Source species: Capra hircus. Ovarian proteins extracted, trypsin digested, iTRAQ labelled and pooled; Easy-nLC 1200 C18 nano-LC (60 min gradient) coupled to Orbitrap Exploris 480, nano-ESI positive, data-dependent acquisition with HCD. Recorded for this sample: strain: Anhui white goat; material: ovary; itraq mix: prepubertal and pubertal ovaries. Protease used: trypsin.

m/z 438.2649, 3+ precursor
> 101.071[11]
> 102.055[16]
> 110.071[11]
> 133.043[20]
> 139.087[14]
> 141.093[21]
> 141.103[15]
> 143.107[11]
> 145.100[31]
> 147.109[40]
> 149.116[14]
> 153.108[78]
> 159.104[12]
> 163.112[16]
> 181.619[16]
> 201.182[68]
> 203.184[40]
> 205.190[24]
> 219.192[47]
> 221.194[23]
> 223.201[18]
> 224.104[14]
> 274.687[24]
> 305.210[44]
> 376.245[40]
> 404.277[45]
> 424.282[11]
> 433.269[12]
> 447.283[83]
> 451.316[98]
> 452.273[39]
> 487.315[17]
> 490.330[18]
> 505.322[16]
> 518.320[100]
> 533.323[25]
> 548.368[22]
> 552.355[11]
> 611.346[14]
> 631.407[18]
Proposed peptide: (+304.21)-AAALAC(+57.02)K(+304.21)
Posterior probability: 0.99
Molecular formula: C43[13C]14H101N15[15N]2O15S
Calculated monoisotopic mass: 1311.7794 Da
Precursor error: -5.0 ppm
Precursor neutral mass: 1311.773 Da
Residues the ladder does not order: none
Peak annotations:
451.316: y1
611.346: y2
376.245: b1
447.283: b2
518.320: b3
631.407: b4
490.330: a3
133.043: imm C(cam)
305.210: intact tag